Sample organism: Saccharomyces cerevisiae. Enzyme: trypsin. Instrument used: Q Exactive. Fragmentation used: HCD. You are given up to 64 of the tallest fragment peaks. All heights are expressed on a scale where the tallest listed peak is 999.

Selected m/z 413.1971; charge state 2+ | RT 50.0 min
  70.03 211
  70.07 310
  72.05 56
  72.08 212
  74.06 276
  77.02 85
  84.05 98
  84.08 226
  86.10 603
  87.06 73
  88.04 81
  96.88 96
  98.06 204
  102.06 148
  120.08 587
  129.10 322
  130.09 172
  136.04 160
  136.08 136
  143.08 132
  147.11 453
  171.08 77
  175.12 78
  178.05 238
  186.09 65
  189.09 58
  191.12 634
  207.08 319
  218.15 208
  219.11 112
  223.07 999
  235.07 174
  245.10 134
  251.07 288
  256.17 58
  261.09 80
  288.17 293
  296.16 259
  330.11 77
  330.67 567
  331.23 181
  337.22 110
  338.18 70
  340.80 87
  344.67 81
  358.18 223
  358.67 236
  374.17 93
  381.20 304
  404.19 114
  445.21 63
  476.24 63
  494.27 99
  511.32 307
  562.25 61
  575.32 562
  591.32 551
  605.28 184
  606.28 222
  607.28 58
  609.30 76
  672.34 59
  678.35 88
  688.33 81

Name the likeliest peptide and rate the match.
M[+15.9949]SPM[+31.9898]IAK [0.90]

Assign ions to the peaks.
147.11 → y1
218.15 → y2
331.23 → y3
494.27 → y4
591.32 → y5
296.16 → y5++
678.35 → y6
235.07 → b2
129.10 → y1-H2O
130.09 → y1-NH3
330.67 → y6-H2O++
171.08 → b2-CH4SO
207.08 → a2
381.20 → parent-CH4SO++
404.19 → parent-H2O++
374.17 → int(PM[+31.9898]I)
445.21 → int(PM[+31.9898]IA)
70.07 → immonium P
84.08 → immonium K-NH3
86.10 → immonium L/I

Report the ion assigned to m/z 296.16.
The ion y5++ gives the peak at m/z 296.16; it corresponds to the last 5 residues (PMIAK), charge 2+.